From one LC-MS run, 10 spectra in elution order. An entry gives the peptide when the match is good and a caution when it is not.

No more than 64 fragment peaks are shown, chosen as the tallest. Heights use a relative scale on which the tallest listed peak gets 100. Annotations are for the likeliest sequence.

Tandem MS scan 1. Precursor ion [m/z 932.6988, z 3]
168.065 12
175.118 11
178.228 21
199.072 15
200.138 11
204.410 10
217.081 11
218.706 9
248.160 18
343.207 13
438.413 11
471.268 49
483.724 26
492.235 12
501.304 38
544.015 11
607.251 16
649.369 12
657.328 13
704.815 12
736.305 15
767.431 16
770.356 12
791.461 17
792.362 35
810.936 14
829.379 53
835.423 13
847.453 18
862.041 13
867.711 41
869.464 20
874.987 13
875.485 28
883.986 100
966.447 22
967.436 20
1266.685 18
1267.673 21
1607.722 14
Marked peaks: 175.118 = y(1) +R | 343.207 = y(3) +PA | 471.268 = y(4) +Q | 657.328 = y(6) +AD | 829.379 = y(8) +GD | 966.447 = y(9) +H | 483.724 = y(9)^2+ | 649.369 = b(5) | 847.453 = b(7)-H3PO4
Proposed peptides:
- LHRIET(ph)DEES(ph)C(cam)DNAHGDADQPAR: high
Mods: phosphorylation on T6, phosphorylation on S10 and carbamidomethylation on C11; Molecular formula: C104H164N36O49P2S

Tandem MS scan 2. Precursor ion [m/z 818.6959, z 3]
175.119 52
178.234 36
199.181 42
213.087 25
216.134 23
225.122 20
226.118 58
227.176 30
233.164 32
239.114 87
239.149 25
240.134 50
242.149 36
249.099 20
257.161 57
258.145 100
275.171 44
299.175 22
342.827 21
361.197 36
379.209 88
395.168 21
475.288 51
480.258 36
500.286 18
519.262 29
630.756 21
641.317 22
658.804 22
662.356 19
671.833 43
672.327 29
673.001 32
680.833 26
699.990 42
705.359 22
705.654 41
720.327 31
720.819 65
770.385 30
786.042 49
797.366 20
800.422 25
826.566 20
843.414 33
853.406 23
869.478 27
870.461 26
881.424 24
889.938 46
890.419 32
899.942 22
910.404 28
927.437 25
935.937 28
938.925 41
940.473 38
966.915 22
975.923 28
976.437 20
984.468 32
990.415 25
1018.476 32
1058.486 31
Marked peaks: 275.171 = y(2) +QK | 475.288 = y(4) +SI | 242.149 = b(2) +LQ | 379.209 = b(3) +H | 480.258 = b(4) +T | 705.359 = b(7) +GPA | 257.161 = y(2)-H2O | 258.145 = y(2)-NH3 | 869.478 = y(8)-H3PO4 | 910.404 = y(17)-H3PO4^2+ | 938.925 = y(18)-H3PO4^2+ | 225.122 = b(2)-NH3 | 361.197 = b(3)-H2O | 519.262 = b(5)-H2O | 786.042 = precursor-H3PO4^3+ | 226.118 = internal GPA
Proposed peptides:
- LQHTGPADDGATRS(ph)PS(ph)IDSIQK: moderate
- LQHTGPADDGAT(ph)RS(ph)PSIDSIQK: very low
- LQHTGPADDGAT(ph)RSPS(ph)IDSIQK: very low
Too few site-determining ions to place the modification firmly.

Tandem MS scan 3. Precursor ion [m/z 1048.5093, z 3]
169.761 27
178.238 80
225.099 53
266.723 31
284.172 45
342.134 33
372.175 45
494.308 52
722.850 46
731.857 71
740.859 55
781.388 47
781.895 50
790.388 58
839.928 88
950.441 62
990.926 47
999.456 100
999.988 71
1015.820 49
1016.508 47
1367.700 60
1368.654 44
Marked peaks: 284.172 = y(2) +HK | 494.308 = y(4) +PL | 225.099 = b(2) +HS | 740.859 = b(16)^2+ | 790.388 = b(17)^2+ +V | 839.928 = b(18)^2+ +V | 1367.700 = y(14)-H3PO4 | 731.857 = b(16)-H2O^2+ | 781.388 = b(17)-H2O^2+ | 781.895 = b(17)-H2O^2+ isotope
Proposed peptides:
- HSSPVGRPSVGSASSSVVASTSGSKEGS(ph)PLHK: low

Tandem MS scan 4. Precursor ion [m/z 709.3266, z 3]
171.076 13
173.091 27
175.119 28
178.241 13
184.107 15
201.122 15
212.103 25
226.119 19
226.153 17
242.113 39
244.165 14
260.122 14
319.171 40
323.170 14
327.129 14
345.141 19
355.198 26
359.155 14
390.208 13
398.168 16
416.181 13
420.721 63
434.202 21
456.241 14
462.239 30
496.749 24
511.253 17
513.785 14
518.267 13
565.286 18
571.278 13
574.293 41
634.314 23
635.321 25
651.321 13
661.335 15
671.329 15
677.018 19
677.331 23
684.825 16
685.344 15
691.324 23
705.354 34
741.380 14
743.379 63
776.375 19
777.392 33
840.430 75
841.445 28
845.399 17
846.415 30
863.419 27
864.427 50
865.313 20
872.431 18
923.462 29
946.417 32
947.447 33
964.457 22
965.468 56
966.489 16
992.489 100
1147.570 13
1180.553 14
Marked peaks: 175.119 = y(1) +R | 390.208 = y(3) +NT | 518.267 = y(4) +Q | 743.379 = y(6) +PQ | 840.430 = y(7) +P | 420.721 = y(7)^2+ | 345.141 = b(4) | 416.181 = b(5) +A | 923.462 = y(8)-H3PO4 | 462.239 = y(8)-H3PO4^2+ | 212.103 = b(3)-H2O | 327.129 = b(4)-H2O | 398.168 = b(5)-H2O | 511.253 = b(6)-H2O | 323.170 = internal PPQ
Proposed peptides:
- AGTDALLSTSTST(ph)PPQQNTR: moderate
- AGTDALLSTS(ph)TSTPPQQNTR: very low
- AGTDALLS(ph)TSTSTPPQQNTR: very low
Too few site-determining ions to place the modification firmly.

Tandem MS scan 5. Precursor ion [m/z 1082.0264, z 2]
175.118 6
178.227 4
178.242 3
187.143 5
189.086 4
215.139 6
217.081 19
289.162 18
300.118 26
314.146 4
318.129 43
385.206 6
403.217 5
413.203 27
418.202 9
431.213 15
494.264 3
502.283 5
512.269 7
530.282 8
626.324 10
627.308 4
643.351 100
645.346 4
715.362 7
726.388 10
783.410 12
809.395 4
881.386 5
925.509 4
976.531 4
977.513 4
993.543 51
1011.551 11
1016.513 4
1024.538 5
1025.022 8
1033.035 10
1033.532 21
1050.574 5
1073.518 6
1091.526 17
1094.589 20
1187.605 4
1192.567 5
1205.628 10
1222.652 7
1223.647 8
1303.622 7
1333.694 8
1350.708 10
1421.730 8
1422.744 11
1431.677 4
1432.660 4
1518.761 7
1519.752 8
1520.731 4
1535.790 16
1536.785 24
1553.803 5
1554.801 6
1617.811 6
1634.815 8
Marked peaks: 175.118 = y(1) +R | 289.162 = y(2) +N | 418.202 = y(3) +E | 643.351 = y(5) +PK | 881.386 = y(7) +GT(ph) | 1091.526 = y(9) +PL | 1192.567 = y(10) +T | 217.081 = b(2) +SE | 318.129 = b(3) +T | 431.213 = b(4) +L | 530.282 = b(5) +V | 715.362 = b(7) +NA | 726.388 = y(6)-H3PO4 | 783.410 = y(7)-H3PO4 | 993.543 = y(9)-H3PO4 | 1094.589 = y(10)-H3PO4 | 1222.652 = y(11)-H3PO4 | 1350.708 = y(12)-H3PO4 | 1535.790 = y(14)-H3PO4 | 300.118 = b(3)-H2O | 413.203 = b(4)-H2O | 512.269 = b(5)-H2O | 189.086 = a(2) | 403.217 = a(4) | 502.283 = a(5) | 1033.035 = precursor-H3PO4^2+ | 1073.518 = precursor-NH3^2+ | 187.143 = internal TL-CO | 215.139 = internal TL | 314.146 = internal NAQ | 1033.532 = precursor-H3PO4^2+ isotope | 1223.647 = y(11)-H3PO4 isotope | 1536.785 = y(14)-H3PO4 isotope
Proposed peptides:
- SETLVNAQQTPLGT(ph)PKENR: very high
Mods: phosphorylation on T14; Molecular formula: C87H148N27O35P

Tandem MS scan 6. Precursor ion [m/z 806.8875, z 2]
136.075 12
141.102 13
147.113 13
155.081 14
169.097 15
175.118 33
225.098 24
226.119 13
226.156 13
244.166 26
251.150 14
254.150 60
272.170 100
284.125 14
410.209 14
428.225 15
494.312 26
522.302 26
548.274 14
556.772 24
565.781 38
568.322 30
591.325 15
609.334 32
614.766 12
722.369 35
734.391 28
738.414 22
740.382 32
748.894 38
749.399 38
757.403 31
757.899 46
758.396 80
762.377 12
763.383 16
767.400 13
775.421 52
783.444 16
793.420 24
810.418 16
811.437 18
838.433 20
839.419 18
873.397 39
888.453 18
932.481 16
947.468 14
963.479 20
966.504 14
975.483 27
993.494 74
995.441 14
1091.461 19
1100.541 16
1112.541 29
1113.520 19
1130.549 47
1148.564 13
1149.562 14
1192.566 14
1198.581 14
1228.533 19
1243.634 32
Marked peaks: 175.118 = y(1) +R | 272.170 = y(2) +P | 873.397 = y(7) | 1091.461 = y(9) +SM | 1228.533 = y(10) +H | 614.766 = y(10)^2+ | 522.302 = b(5) | 609.334 = b(6) +S | 740.382 = b(7) +M | 428.225 = y(4)-H3PO4 | 775.421 = y(7)-H3PO4 | 993.494 = y(9)-H3PO4 | 1130.549 = y(10)-H3PO4 | 565.781 = y(10)-H3PO4^2+ | 254.150 = b(3)-H2O | 591.325 = b(6)-H2O | 722.369 = b(7)-H2O | 410.209 = b(8)-H2O^2+ | 1243.634 = b(12)-H3PO4 | 244.166 = a(3) | 757.899 = precursor-H3PO4^2+ | 225.098 = internal HS | 251.150 = internal LH | 758.396 = precursor-H3PO4^2+ isotope
Proposed peptides:
- ASLLHSMPLHSS(ph)PR: high
- ASLLHSMPLHS(ph)SPR: very low
Too few site-determining ions to place the modification firmly.
Mods: phosphorylation on S12; Molecular formula: C66H110N21O22PS

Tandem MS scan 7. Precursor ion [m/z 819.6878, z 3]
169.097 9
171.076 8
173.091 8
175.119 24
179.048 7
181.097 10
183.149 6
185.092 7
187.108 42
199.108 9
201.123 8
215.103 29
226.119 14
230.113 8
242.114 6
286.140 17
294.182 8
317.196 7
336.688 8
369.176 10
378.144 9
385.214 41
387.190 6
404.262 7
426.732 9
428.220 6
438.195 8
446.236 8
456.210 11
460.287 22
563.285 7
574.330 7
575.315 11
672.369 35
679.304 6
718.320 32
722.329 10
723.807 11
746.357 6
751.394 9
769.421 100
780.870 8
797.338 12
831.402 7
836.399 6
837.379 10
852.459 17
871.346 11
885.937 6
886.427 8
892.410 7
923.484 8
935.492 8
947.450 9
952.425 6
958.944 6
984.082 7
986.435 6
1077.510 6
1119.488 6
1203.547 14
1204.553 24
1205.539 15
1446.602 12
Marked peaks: 175.119 = y(1) +R | 460.287 = y(4) +ALT | 575.315 = y(5) +D | 672.369 = y(6) +P | 336.688 = y(6)^2+ | 769.421 = y(7) +P | 385.214 = y(7)^2+ | 215.103 = b(2) +DV | 286.140 = b(3) +A | 387.190 = b(4) +T | 852.459 = y(8)-H3PO4 | 426.732 = y(8)-H3PO4^2+ | 369.176 = b(4)-H2O | 456.210 = b(5)-H2O | 187.108 = a(2) | 173.091 = internal AT | 181.097 = internal PT-H2O | 185.092 = internal SP | 199.108 = internal PT | 378.144 = internal PIS(ph)
Proposed peptides:
- DVATSPIS(ph)PTENNTT(ph)PPDALTR: low
- DVATS(ph)PISPTENNTT(ph)PPDALTR: very low
- DVATSPISPT(ph)ENNTT(ph)PPDALTR: very low
Too few site-determining ions to place the modification firmly.

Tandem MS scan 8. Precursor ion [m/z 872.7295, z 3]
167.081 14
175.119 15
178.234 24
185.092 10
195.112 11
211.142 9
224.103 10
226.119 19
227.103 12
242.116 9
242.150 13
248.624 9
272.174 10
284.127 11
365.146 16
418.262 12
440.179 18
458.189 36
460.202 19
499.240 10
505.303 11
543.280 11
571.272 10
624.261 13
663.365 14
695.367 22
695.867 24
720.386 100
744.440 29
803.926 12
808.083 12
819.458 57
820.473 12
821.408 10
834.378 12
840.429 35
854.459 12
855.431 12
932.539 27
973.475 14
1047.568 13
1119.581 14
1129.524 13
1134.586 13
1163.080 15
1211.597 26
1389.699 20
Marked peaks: 418.262 = y(4) | 505.303 = y(5) +S | 663.365 = y(7) +SA | 720.386 = y(8) +G | 819.458 = y(9) +V | 932.539 = y(10) +L | 1047.568 = y(11) +D | 1134.586 = y(12) +S | 1389.699 = y(15) +PGT | 695.367 = y(15)^2+ | 458.189 = internal PGTSD | 571.272 = internal PGTSDL | 695.867 = y(15)^2+ isotope
Proposed peptides:
- SDDGLSTASS(ph)PEPGTSDLVGSASSALK: very low
- S(ph)DDGLSTASSPEPGTSDLVGSASSALK: very low
- SDDGLS(ph)TASSPEPGTSDLVGSASSALK: very low
- SDDGLSTAS(ph)SPEPGTSDLVGSASSALK: very low
Too few site-determining ions to place the modification firmly.

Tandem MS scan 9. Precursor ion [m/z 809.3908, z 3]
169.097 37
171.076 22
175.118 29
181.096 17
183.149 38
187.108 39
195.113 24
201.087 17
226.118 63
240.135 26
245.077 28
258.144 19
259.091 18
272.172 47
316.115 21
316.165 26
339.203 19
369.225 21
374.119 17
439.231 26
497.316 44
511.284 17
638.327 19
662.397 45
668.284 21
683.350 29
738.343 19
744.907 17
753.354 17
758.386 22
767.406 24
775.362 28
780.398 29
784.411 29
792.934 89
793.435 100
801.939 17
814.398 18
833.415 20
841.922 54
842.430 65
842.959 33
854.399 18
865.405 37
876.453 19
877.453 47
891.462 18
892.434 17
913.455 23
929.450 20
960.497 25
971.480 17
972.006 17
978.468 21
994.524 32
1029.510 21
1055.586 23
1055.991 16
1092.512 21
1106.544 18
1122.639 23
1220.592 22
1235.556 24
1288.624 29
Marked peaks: 175.118 = y(1) +R | 272.172 = y(2) +P | 497.316 = y(4) +PK | 865.405 = y(8) | 978.468 = y(9) +L | 1092.512 = y(10) +N | 1220.592 = y(11) +K | 841.922 = y(15)^2+ | 891.462 = y(16)^2+ +V | 767.406 = y(8)-H3PO4 | 994.524 = y(10)-H3PO4 | 1122.639 = y(11)-H3PO4 | 792.934 = y(15)-H3PO4^2+ | 833.415 = y(15)-NH3^2+ | 240.135 = internal LGS-H2O | 258.144 = internal LGS | 316.115 = internal AED | 316.165 = internal PAF | 374.119 = internal EDE | 793.435 = y(15)-H3PO4^2+ isotope | 842.430 = y(15)^2+ isotope
Proposed peptides:
- AAEDEEVPAFFKNLGSGS(ph)PKPR: moderate
- AAEDEEVPAFFKNLGS(ph)GSPKPR: very low
Too few site-determining ions to place the modification firmly.

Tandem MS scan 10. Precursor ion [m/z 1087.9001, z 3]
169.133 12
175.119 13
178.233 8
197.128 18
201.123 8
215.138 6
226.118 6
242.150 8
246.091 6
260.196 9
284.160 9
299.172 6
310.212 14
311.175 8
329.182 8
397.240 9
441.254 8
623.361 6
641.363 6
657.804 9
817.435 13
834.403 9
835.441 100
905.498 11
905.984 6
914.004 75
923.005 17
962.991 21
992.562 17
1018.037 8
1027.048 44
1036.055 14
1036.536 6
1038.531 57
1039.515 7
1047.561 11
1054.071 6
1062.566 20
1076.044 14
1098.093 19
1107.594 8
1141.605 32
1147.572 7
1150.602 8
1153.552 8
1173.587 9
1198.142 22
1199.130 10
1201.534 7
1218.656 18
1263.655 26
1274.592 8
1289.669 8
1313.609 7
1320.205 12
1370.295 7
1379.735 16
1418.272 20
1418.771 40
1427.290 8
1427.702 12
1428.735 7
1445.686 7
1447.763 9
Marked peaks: 175.119 = y(1) +R | 835.441 = y(9) | 962.991 = y(19)^2+ | 1076.044 = y(21)^2+ +PE | 242.150 = b(3) +GAL | 329.182 = b(4) +S | 817.435 = y(9)-H2O | 1379.735 = y(15)-H3PO4 | 914.004 = y(19)-H3PO4^2+ | 1027.048 = y(21)-H3PO4^2+ | 1062.566 = y(22)-H3PO4^2+ | 1098.093 = y(23)-H3PO4^2+ | 1141.605 = y(24)-H3PO4^2+ | 1198.142 = y(25)-H3PO4^2+ | 1320.205 = y(27)-H3PO4^2+ | 1418.272 = y(29)-H3PO4^2+ | 311.175 = b(4)-H2O | 169.133 = internal PV-CO | 197.128 = internal PV | 201.123 = internal LS | 284.160 = internal SPV | 310.212 = internal PVL | 441.254 = internal PVLM | 1418.771 = y(29)-H3PO4^2+ isotope
Proposed peptides:
- GALSPVLMLSAAPEPPPRPPPALS(ph)PPGPGSAPR: high
Mods: phosphorylation on S24; Molecular formula: C144H234N39O43PS

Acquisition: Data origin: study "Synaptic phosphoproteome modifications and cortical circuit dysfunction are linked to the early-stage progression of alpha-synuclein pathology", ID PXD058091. The sample was obtained from Mus musculus. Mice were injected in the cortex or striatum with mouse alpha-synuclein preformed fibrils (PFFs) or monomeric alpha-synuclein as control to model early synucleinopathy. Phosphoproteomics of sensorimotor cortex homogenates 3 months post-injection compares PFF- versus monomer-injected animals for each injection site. The sample: strain: C57; material: sensorimotor cortex homogenate; treatment: alpha-synuclein preformed fibrils; time: 3 months post-injection; extract: phosphopeptide enrichment (PolyMAC). Digested with trypsin. Acquired on Orbitrap Fusion Lumos with HCD.